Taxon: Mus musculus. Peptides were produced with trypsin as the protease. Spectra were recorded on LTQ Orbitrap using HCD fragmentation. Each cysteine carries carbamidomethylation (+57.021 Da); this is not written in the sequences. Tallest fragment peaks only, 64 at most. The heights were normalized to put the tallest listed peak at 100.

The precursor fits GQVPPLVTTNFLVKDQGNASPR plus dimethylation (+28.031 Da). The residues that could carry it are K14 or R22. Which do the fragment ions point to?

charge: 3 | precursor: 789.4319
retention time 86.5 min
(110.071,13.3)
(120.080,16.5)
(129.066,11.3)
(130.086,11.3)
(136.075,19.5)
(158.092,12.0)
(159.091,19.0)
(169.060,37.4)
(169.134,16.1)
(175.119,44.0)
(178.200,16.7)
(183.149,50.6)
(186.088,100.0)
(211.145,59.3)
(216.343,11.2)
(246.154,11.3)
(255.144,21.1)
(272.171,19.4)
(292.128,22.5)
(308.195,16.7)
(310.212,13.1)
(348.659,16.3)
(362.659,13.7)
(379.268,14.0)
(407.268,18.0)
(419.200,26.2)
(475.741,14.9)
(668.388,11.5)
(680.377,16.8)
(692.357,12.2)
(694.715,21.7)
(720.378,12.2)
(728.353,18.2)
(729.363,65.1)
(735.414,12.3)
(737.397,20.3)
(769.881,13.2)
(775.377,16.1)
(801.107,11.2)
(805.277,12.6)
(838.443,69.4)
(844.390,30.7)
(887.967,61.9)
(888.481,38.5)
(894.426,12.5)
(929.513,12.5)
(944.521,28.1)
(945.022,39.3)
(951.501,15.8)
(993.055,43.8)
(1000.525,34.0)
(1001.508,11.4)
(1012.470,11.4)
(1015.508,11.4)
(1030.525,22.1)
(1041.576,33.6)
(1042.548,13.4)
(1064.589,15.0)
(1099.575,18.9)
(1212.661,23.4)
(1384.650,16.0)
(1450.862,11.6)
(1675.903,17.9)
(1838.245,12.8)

So it is K14: GQVPPLVTTNFLVK[Dimethyl]DQGNASPR. Judged by y1 at 175.119, y7 at 729.363 and y8 at 844.390, the fit is to K14 and not to R22.

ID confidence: strong, 90%
Fragment ions: [(120.080, "imm F"), (158.092, "a2"), (169.060, "b2-NH3"), (175.119, "y1"), (183.149, "int(PL-CO)"), (186.088, "b2"), (211.145, "int(PL)"), (255.144, "y2-NH3"), (272.171, "y2"), (310.212, "int(PLV)"), (407.268, "int(VPPL)"), (680.377, "y12²⁺"), (694.715, "y19³⁺"), (729.363, "y7"), (737.397, "y13²⁺"), (838.443, "y15²⁺"), (844.390, "y8"), (887.967, "y16²⁺"), (944.521, "y17²⁺"), (945.022, "y17²⁺ isotope"), (993.055, "y18²⁺"), (1000.525, "y9"), (1041.576, "y19²⁺"), (1099.575, "y10"), (1212.661, "y11"), (1675.903, "y15")]